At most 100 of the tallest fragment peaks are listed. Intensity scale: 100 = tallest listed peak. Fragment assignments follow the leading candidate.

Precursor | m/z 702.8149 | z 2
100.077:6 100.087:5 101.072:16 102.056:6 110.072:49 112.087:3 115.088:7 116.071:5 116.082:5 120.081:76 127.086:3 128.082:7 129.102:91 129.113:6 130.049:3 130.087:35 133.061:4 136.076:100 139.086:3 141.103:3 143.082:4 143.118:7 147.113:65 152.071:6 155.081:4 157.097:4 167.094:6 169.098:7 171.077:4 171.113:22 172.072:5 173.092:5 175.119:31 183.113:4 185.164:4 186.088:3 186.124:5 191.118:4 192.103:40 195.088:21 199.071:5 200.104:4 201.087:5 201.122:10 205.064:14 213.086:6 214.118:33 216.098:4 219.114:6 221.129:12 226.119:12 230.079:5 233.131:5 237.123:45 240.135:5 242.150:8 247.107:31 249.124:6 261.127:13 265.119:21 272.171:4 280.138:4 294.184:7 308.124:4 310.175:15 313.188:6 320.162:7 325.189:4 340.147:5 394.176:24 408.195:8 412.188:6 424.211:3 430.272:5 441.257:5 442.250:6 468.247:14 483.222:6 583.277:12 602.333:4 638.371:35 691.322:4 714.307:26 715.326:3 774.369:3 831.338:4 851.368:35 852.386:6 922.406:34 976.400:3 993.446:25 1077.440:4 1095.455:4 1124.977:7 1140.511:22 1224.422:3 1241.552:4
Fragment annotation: 147.113 [y(1) +K] | 310.175 [y(2) +Y] | 468.247 [y(4) +GT] | 583.277 [y(5) +D] | 714.307 [y(6) +M] | 851.368 [y(7) +H] | 922.406 [y(8) +A] | 993.446 [y(9) +A] | 1140.511 [y(10) +F] | 1241.552 [y(11) +T] | 265.119 [b(2) +YT] | 412.188 [b(3) +F] | 483.222 [b(4) +A] | 691.322 [b(6) +AH] | 1095.455 [b(10)] | 129.102 [y(1)-H2O] | 130.087 [y(1)-NH3] | 247.107 [b(2)-H2O] | 394.176 [b(3)-H2O] | 976.400 [b(9)-H2O] | 1077.440 [b(10)-H2O] | 237.123 [a(2)] | 115.088 [internal AA-CO] | 143.082 [internal AA] | 191.118 [internal FA-CO] | 219.114 [internal FA] | 221.129 [internal TF-CO] | 249.124 [internal TF] | 280.138 [internal AAH] | 320.162 [internal TFA] | 110.072 [immonium H] | 120.081 [immonium F] | 136.076 [immonium Y]
Top candidate: YTFAAHMDGTYK - confident, 99%
Modifications: none
Error: -1.9 ppm
Bond coverage: 10 of 11
Protein match: Transmembrane p24 trafficking protein 2 (TMED2, A0A674HFS2)
Species: Taeniopygia guttata
Order taken from the database: G9-T10

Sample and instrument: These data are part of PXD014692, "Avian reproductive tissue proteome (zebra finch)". Species of origin: Taeniopygia guttata. Gonads dounced in RIPA buffer, 150 µg protein run on NuPAGE gel, 4 molecular-weight fractions per sample, in-gel trypsin digestion, StageTip desalting; EASY-nLC 1200 C18 215-min gradient, Q Exactive HF Top20 DDA, MaxQuant LFQ. Conditions of this sample: run type: fraction series; extract: RIPA buffer protein extract, SDS-PAGE in-gel tryptic digest. The proteins were cleaved with trypsin. Note that fragmentation was by HCD.